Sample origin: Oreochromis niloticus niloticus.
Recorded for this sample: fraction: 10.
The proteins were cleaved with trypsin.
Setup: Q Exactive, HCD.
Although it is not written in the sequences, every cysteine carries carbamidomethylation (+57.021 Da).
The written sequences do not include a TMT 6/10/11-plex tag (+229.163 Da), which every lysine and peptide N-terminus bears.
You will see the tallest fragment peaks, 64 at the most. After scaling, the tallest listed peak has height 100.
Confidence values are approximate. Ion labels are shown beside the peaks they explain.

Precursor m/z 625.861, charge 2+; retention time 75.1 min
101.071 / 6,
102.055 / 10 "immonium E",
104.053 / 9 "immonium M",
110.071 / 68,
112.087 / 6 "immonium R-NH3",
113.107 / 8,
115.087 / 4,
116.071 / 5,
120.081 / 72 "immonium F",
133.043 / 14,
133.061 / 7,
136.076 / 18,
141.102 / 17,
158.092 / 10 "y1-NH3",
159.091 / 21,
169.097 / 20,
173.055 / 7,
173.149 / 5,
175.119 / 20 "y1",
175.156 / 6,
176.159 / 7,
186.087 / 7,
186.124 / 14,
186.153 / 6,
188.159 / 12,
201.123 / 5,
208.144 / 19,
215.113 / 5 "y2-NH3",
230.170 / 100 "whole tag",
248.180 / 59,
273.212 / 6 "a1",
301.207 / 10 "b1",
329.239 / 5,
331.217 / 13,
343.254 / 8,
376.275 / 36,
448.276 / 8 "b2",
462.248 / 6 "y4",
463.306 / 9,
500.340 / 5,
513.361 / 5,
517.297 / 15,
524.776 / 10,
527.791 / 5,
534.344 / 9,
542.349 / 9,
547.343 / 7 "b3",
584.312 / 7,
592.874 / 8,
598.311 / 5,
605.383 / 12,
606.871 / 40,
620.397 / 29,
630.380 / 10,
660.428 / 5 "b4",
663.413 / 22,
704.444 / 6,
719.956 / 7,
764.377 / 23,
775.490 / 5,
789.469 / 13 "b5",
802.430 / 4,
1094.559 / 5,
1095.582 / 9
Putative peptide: AFVLEVMGR - secure
Modified residues: only the fixed ones
Calculated mass: 1249.7056 Da
Explained intensity: 30%
Backbone bonds with an ion: 6 of 8
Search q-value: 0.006
Protein: ATP-dependent 6-phosphofructokinase (PFKL, A0A669CFD0)
Protein positions: 200-208